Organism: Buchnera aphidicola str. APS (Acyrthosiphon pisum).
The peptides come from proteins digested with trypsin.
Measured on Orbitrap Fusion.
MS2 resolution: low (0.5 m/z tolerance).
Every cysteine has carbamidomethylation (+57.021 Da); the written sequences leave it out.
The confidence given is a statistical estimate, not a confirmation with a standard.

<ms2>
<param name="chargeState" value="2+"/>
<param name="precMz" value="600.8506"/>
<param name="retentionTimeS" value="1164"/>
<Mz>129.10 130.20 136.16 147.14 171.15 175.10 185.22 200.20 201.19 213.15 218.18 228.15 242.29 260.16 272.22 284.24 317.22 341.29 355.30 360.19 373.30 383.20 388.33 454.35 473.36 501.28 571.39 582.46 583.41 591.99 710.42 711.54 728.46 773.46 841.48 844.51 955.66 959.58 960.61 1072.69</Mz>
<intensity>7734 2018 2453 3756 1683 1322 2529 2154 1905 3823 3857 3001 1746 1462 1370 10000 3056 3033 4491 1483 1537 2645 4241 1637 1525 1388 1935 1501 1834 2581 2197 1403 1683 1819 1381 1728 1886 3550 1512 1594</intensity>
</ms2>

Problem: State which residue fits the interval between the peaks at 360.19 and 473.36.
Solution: Gap: 113.17 | Match: leucine or isoleucine (L/I) | Residue mass: 113.08

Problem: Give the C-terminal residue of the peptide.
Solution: Lysine, K.

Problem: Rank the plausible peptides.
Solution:
- KLGDSGAVINVK (very high)

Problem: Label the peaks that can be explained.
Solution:
* 129.10 = y1-18
* 147.14 = y1
* 228.15 = y2-18
* 242.29 = b2
* 360.19 = y3
* 473.36 = y4
* 501.28 = b5
* 591.99 = p-18^2
* 710.42 = b8-18
* 728.46 = b8
* 841.48 = b9
* 955.66 = b10
* 959.58 = y10
* 960.61 = y10 13C
* 1072.69 = y11

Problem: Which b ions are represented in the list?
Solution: b2, b5, b8, b9 and b10.